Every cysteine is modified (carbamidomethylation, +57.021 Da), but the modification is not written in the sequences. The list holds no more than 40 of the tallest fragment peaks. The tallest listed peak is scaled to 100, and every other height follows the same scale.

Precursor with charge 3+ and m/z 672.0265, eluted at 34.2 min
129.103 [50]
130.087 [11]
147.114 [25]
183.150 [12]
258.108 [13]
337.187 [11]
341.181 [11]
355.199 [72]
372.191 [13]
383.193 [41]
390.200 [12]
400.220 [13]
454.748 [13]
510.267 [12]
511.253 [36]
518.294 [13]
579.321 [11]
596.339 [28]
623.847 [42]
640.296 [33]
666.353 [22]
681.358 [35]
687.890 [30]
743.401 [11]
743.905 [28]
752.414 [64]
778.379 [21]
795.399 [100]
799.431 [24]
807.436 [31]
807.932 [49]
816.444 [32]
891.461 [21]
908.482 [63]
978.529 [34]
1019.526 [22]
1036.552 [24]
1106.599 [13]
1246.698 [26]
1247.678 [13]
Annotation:
147.114: y1
390.200: y3
518.294: y4
681.358: y5
341.181: y5 2+
795.399: y6
908.482: y7
454.748: y7 2+
1036.552: y8
1246.698: y10
623.847: y10 2+
687.890: y11 2+
752.414: y12 2+
816.444: y13 2+
383.193: b4
511.253: b5
640.296: b6
978.529: b9
1106.599: b10
129.103: y1-H2O
130.087: y1-NH3
372.191: y3-H2O
778.379: y6-NH3
891.461: y7-NH3
1019.526: y8-NH3
510.267: y8-NH3 2+
743.401: y12-H2O 2+
743.905: y12-NH3 2+
807.436: y13-H2O 2+
807.932: y13-NH3 2+
355.199: a4
666.353: parent-NH3 3+
258.108: internal-QE
400.220: internal-GTLQ
Shortlist:
1) (pyro)-QGTLQEKPIQINYKQDK - very strong
Molecular formula: C89H144N24O29 | Calculated monoisotopic mass: 2013.0531 Da | Bond coverage: 11 of 16 | Observed mass: 2013.058 Da | Order taken from the database: Q1-L4, P8-I9, Q15-D16

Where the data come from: Organism(s): Homo sapiens. The digesting enzyme was trypsin. Fragment ions were generated by HCD.